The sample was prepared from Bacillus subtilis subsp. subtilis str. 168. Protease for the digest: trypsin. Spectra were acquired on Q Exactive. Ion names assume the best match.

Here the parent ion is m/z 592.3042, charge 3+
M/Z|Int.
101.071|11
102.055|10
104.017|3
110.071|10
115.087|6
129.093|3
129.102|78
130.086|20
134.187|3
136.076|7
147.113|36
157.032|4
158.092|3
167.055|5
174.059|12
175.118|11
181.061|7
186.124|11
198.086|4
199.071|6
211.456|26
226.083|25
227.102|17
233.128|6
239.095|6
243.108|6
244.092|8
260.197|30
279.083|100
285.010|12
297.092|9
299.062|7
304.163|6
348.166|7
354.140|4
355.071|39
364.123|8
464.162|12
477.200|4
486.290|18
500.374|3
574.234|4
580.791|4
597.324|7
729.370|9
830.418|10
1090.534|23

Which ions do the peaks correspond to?
y(1) = 147.113; y(2) = 260.197; y(4) = 486.290; y(6) = 729.370; y(7) = 830.418; y(9) = 1090.534; b(2) = 244.092; y(1)-18 = 129.102; y(1)-17 = 130.086; y(5)-17 = 597.324; b(2)-18 = 226.083; b(3)-18 = 354.140; a(1) = 102.055; internal PYTD = 477.200; imm(Q) = 101.071; imm(Y) = 136.076

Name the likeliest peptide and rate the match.
ENQGKKPYTDQPEIK - 0.99